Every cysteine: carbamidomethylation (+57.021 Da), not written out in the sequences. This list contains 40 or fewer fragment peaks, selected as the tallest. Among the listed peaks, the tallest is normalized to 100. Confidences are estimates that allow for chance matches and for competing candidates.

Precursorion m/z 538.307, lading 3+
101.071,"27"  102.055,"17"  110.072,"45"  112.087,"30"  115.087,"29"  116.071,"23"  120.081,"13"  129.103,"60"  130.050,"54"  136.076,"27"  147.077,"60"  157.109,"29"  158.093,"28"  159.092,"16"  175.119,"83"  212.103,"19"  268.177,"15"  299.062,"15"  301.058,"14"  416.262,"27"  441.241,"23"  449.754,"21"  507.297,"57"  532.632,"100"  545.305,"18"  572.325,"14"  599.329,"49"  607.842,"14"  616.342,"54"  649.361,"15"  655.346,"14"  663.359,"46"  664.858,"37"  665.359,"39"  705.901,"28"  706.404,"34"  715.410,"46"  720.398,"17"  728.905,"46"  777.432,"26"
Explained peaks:
101.071,immonium Q
102.055,immonium E
112.087,immonium R-NH3
129.103,a1
157.109,y1-H2O
158.093,y1-NH3
159.092,immonium W
175.119,y1
416.262,y3
507.297,y9²⁺
532.632,p-NH3³⁺
545.305,y4
599.329,b10²⁺
616.342,y5
663.359,b11²⁺
664.858,y11²⁺
665.359,y11²⁺+i
715.410,y6
720.398,y12-NH3²⁺
728.905,y12²⁺
Interpretation: [+43.0058]-LKWEAARVAEQLR
Match confidence: very likely, 90%
Next best: -
Modifications: carbamylation on the N-terminus
Chemical formula: C71H117N23O20
Precursor neutral mass: 1611.899 Da

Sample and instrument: Derived from Homo sapiens. The study asks why the celiac disease associated HLA-DQ variants DQ2.5, DQ2.2 and DQ7.5 carry different disease risks by comparing the self-peptides they present. HLA-DQ molecules were affinity purified from nine EBV-transformed B-lymphoblastoid cell lines, three per DQ type, and the bound peptides were eluted. Each cell line had two biological experiments, each run in triplicate by LC-MS/MS, for label-free relative quantification and binding motif analysis. The sample: strain: EBV-transformed B-lymphoblastoid cell line; material: cells; medium: RPMI with 10% fetal calf serum; extract: HLA-DQ bound peptides, anti-DQ affinity purification and acid elution; method: nano-LC C18, Q Exactive data-dependent acquisition, positive mode. Fragment ions were generated by HCD.